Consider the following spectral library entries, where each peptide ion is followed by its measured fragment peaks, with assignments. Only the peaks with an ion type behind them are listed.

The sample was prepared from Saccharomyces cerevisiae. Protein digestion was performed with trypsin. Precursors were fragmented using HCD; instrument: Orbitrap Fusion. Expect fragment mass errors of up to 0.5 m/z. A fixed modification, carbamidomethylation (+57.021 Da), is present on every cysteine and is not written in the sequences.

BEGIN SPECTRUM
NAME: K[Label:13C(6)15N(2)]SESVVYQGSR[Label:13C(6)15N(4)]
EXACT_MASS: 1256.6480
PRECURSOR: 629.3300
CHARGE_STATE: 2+
质荷比 相对强度 归属
185.2 14 y(1)+
206.1 18 b(2)-H2O+
224.0 27 b(2)+
521.2 22 b(5)-H2O+
539.1 16 b(5)+
719.3 100 y(6)+
720.3 27 y(6)+ isotope
818.4 32 y(7)+
905.4 41 y(8)+
1034.5 42 y(9)+
1121.5 99 y(10)+
1122.5 77 y(10)+ isotope
END SPECTRUM
Match probability: 0.99